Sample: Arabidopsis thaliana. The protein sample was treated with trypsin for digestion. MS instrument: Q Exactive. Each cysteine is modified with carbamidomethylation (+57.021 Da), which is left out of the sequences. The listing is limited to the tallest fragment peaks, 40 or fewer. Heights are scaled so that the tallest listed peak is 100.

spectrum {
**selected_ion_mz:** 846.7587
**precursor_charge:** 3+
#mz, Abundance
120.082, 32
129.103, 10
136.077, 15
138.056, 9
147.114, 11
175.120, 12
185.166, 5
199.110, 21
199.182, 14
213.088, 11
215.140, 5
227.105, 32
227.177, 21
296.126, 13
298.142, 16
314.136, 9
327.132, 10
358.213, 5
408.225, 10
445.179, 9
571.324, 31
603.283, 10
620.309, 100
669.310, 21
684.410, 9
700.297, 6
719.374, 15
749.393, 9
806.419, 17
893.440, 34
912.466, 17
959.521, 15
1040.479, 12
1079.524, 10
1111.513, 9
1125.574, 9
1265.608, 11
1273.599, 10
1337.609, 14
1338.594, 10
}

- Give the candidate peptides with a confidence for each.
  ILINTFQELEPEAM[Oxidation]SSVPDNFK
Certainty: firm

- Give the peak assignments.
  120.082,F immonium
129.103,y1-H2O
147.114,y1
199.110,int(EP-CO)
199.182,a2
213.088,int(PD)
227.105,int(EP)
227.177,b2
298.142,int(PEA)
327.132,int(PDN)
408.225,y3
445.179,int(PEAM[Oxidation])
603.283,y5-NH3
620.309,y5
669.310,y12(2+)
684.410,b6-H2O
719.374,y6
806.419,y7
893.440,y8
959.521,b8
1040.479,y9
1111.513,y10
1337.609,y12

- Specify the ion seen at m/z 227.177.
  m/z 227.177: b2, the first 2 residues (IL), charge 1+.